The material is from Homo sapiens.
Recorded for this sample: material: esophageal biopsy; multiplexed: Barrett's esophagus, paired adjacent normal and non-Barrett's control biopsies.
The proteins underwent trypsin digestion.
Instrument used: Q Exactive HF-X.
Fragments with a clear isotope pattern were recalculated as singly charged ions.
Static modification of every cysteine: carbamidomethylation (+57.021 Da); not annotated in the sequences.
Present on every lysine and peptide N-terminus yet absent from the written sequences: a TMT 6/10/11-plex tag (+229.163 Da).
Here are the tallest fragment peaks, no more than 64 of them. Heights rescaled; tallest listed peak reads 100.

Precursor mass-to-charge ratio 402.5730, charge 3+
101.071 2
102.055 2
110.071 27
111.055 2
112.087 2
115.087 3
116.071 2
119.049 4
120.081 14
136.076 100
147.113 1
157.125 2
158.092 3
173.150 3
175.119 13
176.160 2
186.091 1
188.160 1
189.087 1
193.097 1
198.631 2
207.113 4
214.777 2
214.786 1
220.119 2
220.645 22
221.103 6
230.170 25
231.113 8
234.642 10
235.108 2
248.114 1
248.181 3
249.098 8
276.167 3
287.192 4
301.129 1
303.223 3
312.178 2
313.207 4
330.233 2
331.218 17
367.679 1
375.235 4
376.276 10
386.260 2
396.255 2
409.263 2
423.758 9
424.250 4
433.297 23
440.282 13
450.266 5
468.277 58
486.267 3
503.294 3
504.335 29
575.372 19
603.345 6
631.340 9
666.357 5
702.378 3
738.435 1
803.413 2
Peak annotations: 110.071 = imm H; 136.076 = imm Y; 207.113 = int YA-CO; 230.170 = tag ion; 234.642 = b2²⁺; 235.108 = int YA; 301.129 = int HY; 303.223 = a1; 331.218 = b1; 376.276 = y1; 433.297 = y2; 440.282 = a2; 450.266 = b2-H2O; 468.277 = b2; 504.335 = y3; 575.372 = y4; 603.345 = a3; 631.340 = b3; 702.378 = b4; 738.435 = y5
Candidate peptides:
1) THYAAGK | very high
Modifications: only the fixed ones
Precursor mass error: +0.1 ppm
Share of listed intensity explained: 69%
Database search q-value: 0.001
Source protein: Dehydrogenase/reductase SDR family member 9 (DHRS9, Q9BPW9)
Position in protein: 279-285
Species: Homo sapiens
Neutral mass: 1204.697 Da